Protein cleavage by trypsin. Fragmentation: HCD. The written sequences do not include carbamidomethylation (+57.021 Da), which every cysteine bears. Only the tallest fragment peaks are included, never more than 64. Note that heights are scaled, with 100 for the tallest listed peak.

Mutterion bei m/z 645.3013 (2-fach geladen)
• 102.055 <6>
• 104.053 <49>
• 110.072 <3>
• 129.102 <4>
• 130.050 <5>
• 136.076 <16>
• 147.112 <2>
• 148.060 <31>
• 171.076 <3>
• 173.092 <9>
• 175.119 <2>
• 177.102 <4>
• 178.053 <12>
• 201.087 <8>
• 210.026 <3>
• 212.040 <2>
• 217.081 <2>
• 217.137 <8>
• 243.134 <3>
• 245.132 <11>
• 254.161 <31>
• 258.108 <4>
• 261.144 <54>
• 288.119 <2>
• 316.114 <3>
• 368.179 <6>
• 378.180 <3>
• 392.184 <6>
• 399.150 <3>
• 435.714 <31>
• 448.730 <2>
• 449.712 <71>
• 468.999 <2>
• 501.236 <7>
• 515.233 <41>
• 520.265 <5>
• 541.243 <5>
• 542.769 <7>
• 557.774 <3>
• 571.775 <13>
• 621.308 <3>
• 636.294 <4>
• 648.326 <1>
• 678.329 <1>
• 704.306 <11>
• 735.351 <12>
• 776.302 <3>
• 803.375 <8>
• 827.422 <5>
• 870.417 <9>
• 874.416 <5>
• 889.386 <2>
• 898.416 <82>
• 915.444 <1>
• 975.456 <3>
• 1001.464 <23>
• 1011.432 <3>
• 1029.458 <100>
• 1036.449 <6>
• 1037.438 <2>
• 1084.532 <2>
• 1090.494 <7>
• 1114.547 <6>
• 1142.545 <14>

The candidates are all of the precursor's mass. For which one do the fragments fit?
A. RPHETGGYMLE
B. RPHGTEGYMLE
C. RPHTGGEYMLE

A
Ion types: b and y; matched: 16 for A, 14 for B and 13 for C.

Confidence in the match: secure
Peak labels: 102.055: imm(E), 104.053: imm(M), 110.072: imm(H), 130.050: y1-H2O, 136.076: imm(Y), 148.060: y1, 217.137: internal ML-CO, 243.134: y2-H2O, 245.132: internal ML, 254.161: b2, 261.144: y2, 288.119: internal ETG, 368.179: b7++, 392.184: y3, 449.712: b8++, 515.233: b9++, 520.265: b4, 571.775: b10++, 621.308: b5, 636.294: precursor-H2O++, 678.329: b6, 735.351: b7, 870.417: a8, 898.416: b8, 1001.464: a9, 1011.432: b9-H2O, 1029.458: b9, 1036.449: y9, 1114.547: a10, 1142.545: b10